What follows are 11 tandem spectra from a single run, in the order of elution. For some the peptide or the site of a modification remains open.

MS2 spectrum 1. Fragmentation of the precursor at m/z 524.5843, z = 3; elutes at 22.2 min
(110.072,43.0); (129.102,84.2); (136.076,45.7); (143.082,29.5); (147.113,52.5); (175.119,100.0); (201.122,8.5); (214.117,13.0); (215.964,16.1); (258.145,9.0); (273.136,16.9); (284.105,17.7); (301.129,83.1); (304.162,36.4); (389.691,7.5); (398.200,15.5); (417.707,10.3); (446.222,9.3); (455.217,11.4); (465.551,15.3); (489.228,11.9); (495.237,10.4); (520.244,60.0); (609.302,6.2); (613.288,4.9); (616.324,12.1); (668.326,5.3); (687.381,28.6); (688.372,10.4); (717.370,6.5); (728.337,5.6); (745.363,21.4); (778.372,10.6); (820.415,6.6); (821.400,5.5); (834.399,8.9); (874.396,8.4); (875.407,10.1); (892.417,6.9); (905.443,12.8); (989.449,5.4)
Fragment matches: none
Best match: not identified

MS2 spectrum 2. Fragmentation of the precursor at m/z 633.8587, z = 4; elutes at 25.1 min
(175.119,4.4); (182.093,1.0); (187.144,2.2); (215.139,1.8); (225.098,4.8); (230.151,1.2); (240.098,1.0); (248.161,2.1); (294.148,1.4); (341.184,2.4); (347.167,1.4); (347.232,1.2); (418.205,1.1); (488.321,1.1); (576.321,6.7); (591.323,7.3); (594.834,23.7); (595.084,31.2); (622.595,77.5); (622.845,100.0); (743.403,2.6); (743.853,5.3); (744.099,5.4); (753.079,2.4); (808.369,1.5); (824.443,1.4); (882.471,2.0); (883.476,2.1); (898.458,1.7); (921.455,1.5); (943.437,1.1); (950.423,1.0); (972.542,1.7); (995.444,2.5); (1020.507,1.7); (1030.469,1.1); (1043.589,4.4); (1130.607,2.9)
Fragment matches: none
Best match: no confident match
Some peaks fit a peptide that may have been co-isolated: HSAGGGNVQIVTK (2+), giving b(2) 225.098, y(2) 248.161, y(3) 347.232, b(9) 808.369, b(10) 921.455, y(10) 972.542, y(11) 1043.589

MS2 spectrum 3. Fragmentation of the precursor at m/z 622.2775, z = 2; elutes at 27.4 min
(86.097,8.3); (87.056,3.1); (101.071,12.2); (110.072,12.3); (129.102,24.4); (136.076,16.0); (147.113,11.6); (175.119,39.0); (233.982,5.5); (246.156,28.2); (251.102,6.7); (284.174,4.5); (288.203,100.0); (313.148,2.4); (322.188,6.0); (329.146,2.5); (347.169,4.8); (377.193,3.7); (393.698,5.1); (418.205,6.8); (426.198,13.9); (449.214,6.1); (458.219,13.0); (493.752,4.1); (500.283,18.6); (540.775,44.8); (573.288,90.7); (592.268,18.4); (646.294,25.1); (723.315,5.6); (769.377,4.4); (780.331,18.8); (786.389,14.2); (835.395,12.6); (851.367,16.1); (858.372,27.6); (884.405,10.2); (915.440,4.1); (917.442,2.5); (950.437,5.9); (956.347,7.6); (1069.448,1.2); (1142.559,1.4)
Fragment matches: none
Best match: none found

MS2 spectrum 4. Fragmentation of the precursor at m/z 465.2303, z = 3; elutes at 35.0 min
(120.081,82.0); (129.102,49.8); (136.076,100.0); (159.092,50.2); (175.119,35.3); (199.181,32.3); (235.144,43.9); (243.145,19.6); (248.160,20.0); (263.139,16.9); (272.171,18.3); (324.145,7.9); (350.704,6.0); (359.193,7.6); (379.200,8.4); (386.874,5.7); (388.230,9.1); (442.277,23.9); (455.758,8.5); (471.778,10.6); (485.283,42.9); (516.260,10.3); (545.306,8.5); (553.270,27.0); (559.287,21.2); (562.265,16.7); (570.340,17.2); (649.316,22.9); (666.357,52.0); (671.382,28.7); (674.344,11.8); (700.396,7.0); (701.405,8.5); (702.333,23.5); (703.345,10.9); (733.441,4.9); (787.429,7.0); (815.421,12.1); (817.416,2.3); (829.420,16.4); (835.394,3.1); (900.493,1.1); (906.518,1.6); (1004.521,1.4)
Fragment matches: none
Best match: no confident match

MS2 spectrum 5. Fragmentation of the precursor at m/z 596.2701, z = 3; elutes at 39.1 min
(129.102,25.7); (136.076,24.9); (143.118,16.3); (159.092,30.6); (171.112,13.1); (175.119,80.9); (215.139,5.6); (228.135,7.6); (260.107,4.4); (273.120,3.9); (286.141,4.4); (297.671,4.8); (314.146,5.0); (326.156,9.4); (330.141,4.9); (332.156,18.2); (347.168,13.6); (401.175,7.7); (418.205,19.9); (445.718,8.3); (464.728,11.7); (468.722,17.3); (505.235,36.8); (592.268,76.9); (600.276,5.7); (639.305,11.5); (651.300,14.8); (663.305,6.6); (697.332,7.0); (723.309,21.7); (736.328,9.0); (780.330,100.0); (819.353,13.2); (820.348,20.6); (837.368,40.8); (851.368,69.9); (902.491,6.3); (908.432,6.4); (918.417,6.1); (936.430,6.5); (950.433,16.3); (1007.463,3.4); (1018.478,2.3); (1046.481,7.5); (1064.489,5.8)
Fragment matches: none
Best match: not identified

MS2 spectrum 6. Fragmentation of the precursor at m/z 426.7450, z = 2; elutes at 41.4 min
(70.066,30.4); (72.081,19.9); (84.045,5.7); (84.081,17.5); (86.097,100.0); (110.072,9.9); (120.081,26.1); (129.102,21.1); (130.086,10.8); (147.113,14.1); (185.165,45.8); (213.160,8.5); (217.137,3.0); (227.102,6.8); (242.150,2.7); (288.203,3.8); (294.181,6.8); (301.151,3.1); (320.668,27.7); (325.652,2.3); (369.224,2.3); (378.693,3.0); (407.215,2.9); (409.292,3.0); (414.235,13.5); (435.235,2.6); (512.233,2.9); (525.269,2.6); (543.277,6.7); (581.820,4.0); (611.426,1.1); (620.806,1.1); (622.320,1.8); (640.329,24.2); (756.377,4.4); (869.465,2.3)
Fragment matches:
147.113: y(1) +K
512.233: y(4) +YSD
640.329: y(5) +K
320.668: y(5) 2+
213.160: b(2) +IV
129.102: y(1)-H2O
130.086: y(1)-NH3
622.320: y(5)-H2O
185.165: a(2)
72.081: V immonium
84.081: K-NH3 immonium
86.097: L/I immonium
Best match: IVKYSDK
Confidence in the match: outside chance, 25%
Not ruled out: -

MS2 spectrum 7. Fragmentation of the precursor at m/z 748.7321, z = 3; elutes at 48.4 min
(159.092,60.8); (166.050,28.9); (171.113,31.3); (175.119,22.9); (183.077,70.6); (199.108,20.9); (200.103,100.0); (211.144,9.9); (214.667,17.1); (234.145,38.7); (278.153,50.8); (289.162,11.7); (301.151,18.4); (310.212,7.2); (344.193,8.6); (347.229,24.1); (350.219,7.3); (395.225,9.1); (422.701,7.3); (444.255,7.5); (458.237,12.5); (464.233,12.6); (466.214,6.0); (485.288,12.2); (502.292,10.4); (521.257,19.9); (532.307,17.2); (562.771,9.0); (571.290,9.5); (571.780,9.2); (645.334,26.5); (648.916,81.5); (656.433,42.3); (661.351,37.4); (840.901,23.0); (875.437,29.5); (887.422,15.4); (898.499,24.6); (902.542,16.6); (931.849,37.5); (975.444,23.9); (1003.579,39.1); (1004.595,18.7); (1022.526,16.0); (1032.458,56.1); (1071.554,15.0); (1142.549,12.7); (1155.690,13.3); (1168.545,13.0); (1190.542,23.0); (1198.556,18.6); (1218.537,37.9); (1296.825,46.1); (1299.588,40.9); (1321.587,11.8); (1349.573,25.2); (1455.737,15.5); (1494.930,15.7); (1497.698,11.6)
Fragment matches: none
Best match: no confident match
Some peaks fit a peptide that may have been co-isolated: TRAETMGPMGWMK (2+), giving y(2) 278.153, b(4) 458.237, y(3) 464.233, y(4) 521.257, b(9) 975.444, b(10) 1032.458, b(11) 1218.537, b(12) 1349.573

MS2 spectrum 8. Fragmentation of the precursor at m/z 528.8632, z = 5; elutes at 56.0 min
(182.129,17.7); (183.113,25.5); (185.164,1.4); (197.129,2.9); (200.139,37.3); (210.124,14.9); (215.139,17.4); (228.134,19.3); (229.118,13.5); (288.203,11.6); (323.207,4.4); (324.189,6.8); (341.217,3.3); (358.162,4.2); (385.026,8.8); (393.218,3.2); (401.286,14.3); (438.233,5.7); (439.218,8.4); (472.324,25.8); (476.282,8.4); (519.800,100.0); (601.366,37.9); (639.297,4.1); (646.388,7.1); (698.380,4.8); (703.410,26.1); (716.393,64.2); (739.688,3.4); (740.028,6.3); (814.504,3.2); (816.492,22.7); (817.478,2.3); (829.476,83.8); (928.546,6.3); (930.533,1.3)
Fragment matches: none
Best match: unknown

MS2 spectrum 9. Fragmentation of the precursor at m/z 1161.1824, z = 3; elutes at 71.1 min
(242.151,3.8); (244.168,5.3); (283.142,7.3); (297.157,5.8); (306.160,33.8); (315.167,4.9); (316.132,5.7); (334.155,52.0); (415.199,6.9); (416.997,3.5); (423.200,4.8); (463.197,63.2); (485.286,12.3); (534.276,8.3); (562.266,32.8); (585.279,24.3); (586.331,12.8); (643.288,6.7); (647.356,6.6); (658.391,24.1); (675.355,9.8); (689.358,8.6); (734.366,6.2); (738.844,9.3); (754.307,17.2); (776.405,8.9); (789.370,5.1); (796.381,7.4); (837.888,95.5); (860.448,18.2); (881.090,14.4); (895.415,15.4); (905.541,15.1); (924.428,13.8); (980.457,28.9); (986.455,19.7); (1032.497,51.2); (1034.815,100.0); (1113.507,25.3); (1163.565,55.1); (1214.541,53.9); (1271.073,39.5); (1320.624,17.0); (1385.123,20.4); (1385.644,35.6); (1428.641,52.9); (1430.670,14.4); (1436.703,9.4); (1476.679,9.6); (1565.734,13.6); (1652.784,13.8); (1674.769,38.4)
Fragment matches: none
Best match: unknown

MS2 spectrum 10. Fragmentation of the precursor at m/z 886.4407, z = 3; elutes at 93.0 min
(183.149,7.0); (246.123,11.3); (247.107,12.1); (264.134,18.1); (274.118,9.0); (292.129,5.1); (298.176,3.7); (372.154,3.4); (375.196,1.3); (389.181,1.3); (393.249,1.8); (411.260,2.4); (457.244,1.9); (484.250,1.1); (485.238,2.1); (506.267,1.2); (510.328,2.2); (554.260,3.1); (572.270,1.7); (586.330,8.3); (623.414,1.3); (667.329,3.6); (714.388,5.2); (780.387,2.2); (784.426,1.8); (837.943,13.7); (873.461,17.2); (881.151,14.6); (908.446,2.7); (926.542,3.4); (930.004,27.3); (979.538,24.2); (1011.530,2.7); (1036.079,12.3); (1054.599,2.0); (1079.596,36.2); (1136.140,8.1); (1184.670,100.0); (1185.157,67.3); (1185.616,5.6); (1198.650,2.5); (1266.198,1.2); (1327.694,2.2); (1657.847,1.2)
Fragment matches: none
Best match: none found

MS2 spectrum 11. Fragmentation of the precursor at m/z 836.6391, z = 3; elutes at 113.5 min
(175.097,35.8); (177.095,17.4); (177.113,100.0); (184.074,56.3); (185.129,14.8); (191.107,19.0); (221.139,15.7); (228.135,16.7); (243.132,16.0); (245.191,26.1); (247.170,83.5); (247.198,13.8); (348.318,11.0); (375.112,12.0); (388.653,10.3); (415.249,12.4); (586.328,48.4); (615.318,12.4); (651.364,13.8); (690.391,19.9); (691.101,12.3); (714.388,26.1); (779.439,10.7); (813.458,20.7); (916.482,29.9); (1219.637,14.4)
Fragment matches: none
Best match: not identified

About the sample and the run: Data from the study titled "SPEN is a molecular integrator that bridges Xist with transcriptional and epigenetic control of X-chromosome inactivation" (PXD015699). The sample was obtained from Mus musculus. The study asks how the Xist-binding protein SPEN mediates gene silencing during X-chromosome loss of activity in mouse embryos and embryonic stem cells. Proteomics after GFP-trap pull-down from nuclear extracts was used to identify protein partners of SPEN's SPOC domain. Conditions of this sample: material: nuclear extract; extract: GFP-trap immunoprecipitate. Digestion was done with trypsin. Tandem mass spectra were obtained on Q Exactive HF-X by means of HCD fragmentation.